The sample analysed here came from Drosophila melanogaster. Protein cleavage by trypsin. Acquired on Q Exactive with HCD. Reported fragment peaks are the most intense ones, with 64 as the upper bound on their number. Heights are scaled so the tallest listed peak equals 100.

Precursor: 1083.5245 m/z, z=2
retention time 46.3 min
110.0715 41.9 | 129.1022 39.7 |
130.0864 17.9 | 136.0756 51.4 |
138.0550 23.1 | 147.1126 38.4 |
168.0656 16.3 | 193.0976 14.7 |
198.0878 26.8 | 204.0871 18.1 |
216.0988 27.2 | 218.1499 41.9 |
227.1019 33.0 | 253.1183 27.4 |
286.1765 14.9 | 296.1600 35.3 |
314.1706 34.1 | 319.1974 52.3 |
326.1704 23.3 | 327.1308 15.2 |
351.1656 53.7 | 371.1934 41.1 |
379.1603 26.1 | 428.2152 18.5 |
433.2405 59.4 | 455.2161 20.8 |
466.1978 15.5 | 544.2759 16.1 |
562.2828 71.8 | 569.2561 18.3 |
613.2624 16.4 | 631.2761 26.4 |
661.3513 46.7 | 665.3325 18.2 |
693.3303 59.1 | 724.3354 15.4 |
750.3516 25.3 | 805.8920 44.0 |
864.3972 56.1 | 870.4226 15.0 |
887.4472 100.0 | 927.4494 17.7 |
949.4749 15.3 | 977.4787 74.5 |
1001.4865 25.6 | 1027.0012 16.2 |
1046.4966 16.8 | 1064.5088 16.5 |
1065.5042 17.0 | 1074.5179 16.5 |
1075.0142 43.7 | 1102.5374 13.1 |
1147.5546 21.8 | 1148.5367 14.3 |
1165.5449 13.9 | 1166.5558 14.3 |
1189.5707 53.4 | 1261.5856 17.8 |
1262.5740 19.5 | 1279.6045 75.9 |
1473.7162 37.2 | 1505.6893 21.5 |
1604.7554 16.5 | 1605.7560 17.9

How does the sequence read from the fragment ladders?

The precursor sits at m/z 1083.5245 with charge 2+, so the neutral mass is 2165.034 Da.

The y-ion series, read from the C-terminus, with a start of 19.018 (water plus a proton):
y1 147.1126: +128.0948 = K
y2 218.1499: +71.0373 = A
y3 319.1974: +101.0475 = T
y4 433.2405: +114.0431 = N
y5 562.2828: +129.0423 = E
y6 661.3513: +99.0685 = V
y8 887.4472: +226.0959 = a gap consistent with E + P
y9 1001.4865: +114.0393 = N
y10 1102.5374: +101.0509 = T
y11 1189.5707: +87.0333 = S
y(n) 1473.7162: +284.1455 = a gap consistent with F + H, or Q + R
Delta mass, final y ion to intact peptide (MH+): 692.33 = residues left unassigned

From a start of one proton (1.007), the b ions read from the N-terminal end:
b(n) 314.1706: +313.1633 = residues left unassigned
b(n) 371.1934: +57.0228 = G
b(n) 428.2152: +57.0218 = G
b(n) 693.3303: +265.1151 = a gap consistent with H + Q
b(n) 750.3516: +57.0213 = G
b(n) 864.3972: +114.0456 = N
b(n) 977.4787: +113.0815 = L/I
b(n) 1064.5088: +87.0301 = S
b(n) 1279.6045: +215.0957 = a gap consistent with N + T, or Q + S
b(n) 1505.6893: +226.0848 = a gap consistent with E + P
b(n) 1604.7554: +99.0661 = V

The steps fix [313.1633 Da]GG[265.1151 Da]GNLSTN[226.0848 Da]VENTAK, where a mass stands for residues that they leave open. L = Leu or Ile.

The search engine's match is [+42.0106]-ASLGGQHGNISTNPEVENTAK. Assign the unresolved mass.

The gap of 313.1633 is [+42.0106]-ASL, calculated 313.164.
The gap of 265.1151 is QH, calculated 265.117.
The gap of 226.0848 is PE, calculated 226.095.
Its calculated mass is 2165.035 Da, and the precursor gives 2165.034.

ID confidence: firm
Labelled peaks: {"110.07": "imm H", "129.10": "y1-18", "130.09": "y1-17", "147.11": "y1", "198.09": "int(TN-18)", "216.10": "int(TN)", "218.15": "y2", "227.10": "int(PE)", "286.18": "a3", "296.16": "b3-18", "314.17": "b3", "319.20": "y3", "326.17": "int(PEV)", "371.19": "b4", "428.22": "b5", "433.24": "y4", "455.22": "int(PEVE)", "544.28": "y5-18", "562.28": "y5", "569.26": "int(PEVEN)", "661.35": "y6", "665.33": "a7", "693.33": "b7", "750.35": "b8", "805.89": "y15^2+", "864.40": "b9", "870.42": "y8-17", "887.45": "y8", "977.48": "b10", "1001.49": "y9", "1027.00": "y20^2+", "1046.50": "b11-18", "1064.51": "b11", "1065.50": "b11 isotope", "1074.52": "p-18^2+", "1075.01": "p-17^2+", "1102.54": "y10", "1147.55": "b12-18", "1148.54": "b12-17", "1189.57": "y11", "1261.59": "b13-18", "1262.57": "b13-17", "1279.60": "b13", "1473.72": "y14", "1505.69": "b15", "1604.76": "b16", "1605.76": "b16 isotope"}